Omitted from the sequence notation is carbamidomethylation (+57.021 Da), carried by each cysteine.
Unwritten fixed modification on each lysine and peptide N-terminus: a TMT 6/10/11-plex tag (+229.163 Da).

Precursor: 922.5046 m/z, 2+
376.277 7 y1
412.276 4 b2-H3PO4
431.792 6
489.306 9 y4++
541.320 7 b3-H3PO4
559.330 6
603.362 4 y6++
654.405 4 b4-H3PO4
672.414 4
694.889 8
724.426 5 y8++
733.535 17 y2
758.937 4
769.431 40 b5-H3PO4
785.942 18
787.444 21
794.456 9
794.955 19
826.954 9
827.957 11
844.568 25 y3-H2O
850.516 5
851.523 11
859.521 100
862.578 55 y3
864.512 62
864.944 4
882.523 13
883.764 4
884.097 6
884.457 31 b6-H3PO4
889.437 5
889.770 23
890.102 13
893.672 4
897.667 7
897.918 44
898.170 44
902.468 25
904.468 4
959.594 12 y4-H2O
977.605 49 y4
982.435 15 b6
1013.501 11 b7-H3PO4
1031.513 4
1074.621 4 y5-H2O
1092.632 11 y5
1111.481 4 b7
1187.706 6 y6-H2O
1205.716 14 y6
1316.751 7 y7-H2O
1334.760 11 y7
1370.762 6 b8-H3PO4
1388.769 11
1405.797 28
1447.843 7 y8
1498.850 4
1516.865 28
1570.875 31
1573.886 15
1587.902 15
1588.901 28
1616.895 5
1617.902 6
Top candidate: S(ph)IEIDDEKK [0.99]
Modified residues: phosphorylation on S1
Calculated mass: 1842.9948 Da
Precursor mass error: -0.1 ppm
Bond coverage: 8 of 8
Source protein: 40S ribosomal protein S6 (PF3D7_1342000, Q8IDR9)
Species: Plasmodium falciparum

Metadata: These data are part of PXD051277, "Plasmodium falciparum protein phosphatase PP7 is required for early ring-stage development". Organism(s): Plasmodium falciparum 3D7. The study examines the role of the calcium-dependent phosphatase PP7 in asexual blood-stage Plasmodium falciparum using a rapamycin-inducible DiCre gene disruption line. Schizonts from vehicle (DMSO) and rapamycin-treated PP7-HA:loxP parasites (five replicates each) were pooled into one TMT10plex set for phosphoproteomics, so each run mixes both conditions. Sample conditions: strain: 3D7 DiCre PP7-HA:loxP; material: schizonts (saponin-lysed parasite pellet); medium: RPMI 1640 with Albumax II in human erythrocytes; extract: SMOAC phosphopeptide enrichment, basic reversed-phase fractionation; tmt channels: vehicle (DMSO) vs rapamycin-induced PP7 disruption, 5 each; fraction: fraction 4. Proteins were digested with trypsin. Instrument = Orbitrap Eclipse; fragmentation = CID.